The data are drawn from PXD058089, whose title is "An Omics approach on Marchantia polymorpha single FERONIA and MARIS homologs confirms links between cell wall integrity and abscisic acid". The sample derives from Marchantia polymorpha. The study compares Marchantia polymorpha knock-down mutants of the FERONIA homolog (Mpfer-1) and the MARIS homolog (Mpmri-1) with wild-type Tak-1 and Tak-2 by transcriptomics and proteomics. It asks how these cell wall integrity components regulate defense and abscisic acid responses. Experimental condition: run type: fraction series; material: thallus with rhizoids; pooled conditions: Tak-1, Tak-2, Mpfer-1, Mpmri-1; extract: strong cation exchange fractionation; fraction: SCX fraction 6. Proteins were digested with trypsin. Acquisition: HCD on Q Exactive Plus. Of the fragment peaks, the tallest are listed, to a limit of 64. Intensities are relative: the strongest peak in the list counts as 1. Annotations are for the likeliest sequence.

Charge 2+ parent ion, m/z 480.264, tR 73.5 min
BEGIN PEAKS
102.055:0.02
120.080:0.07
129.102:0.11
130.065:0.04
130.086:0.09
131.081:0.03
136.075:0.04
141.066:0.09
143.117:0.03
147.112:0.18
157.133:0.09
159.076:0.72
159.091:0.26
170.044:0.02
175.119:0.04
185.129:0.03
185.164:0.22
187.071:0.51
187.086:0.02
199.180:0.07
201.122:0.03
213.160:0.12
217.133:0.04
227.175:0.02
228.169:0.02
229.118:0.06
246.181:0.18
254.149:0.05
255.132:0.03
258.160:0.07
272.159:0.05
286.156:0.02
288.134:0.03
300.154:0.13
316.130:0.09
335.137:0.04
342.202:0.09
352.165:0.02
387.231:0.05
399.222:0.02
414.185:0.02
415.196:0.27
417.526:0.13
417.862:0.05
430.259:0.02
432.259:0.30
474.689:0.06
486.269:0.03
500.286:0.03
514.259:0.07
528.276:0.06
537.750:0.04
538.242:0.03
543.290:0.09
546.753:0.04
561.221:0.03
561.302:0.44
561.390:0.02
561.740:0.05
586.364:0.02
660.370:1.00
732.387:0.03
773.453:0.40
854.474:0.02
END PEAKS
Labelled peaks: 147.112 y1 +K | 246.181 y2 +V | 432.259 y3 +W | 561.302 y4 +E | 660.370 y5 +V | 773.453 y6 +I | 387.231 y6++ | 187.071 b2 +DA | 300.154 b3 +I | 399.222 b4 +V | 129.102 y1-H2O | 130.086 y1-NH3 | 228.169 y2-H2O | 543.290 y4-H2O | 159.076 a2 | 272.159 a3 | 157.133 int(AI-CO) | 185.129 int(AI) | 185.164 int(IV-CO) | 201.122 int(VE-CO) | 213.160 int(IV) | 229.118 int(VE) | 258.160 int(WV-CO) | 286.156 int(WV) | 288.134 int(EW-CO) | 316.130 int(EW) | 342.202 int(IVE) | 415.196 int(VEW) | 102.055 imm E | 159.091 imm W
Top hit: DAIVEWVK
Estimated probability: 0.99
PTMs: none
Formula: C45H70N10O13
Intensity explained: 81%
Bonds covered: 6 of 7
Neutral mass: 958.513 Da
Order taken from the database: D1-A2